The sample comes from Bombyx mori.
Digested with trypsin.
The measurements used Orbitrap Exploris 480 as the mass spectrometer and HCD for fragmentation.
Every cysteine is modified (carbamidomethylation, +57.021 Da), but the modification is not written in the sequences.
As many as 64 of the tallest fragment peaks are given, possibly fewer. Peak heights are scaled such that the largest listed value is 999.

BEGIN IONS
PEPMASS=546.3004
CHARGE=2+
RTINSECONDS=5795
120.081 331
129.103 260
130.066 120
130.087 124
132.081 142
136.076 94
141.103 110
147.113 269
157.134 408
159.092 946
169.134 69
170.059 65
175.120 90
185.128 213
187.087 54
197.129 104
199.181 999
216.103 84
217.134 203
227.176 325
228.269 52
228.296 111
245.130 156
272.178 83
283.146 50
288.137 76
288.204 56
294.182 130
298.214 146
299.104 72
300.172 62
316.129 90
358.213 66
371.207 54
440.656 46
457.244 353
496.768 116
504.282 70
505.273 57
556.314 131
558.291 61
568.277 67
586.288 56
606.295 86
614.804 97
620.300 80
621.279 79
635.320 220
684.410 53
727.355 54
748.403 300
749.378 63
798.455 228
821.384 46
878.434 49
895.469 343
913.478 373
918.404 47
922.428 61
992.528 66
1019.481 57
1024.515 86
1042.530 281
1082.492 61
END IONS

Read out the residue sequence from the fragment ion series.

The precursor is at m/z 546.3004, its charge is 2+, and its neutral mass is 1090.586 Da.

y series, read from the C-terminus, beginning at water plus a proton (19.018):
y1 175.120: +156.102 = R
y2 288.204: +113.084 = L/I
y4 504.282: +216.078 = tentatively D + T, or E + S, order unknown
y5 635.320: +131.038 = M
y6 748.403: +113.083 = L/I
y7 895.469: +147.066 = F
y8 992.528: +97.059 = P
Whole peptide (MH+) minus the last y ion: 99.07 = V

Together the steps give VPFLM[gap 216.078]LR, with each open stretch written as its mass. L stands for leucine or isoleucine, which have the same mass.

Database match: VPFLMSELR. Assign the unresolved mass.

The gap of 216.078 is SE, calculated 216.075.
Total: 1090.585 Da calculated, 1090.586 Da from the precursor.

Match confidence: very high, 99%
Fragment annotation: 120.081 (Imm-F), 169.134 (a2), 175.120 (y1), 197.129 (b2), 288.204 (y2), 496.768 (y8 2+), 504.282 (y4), 635.320 (y5), 748.403 (y6), 878.434 (y7-NH3), 895.469 (y7), 992.528 (y8)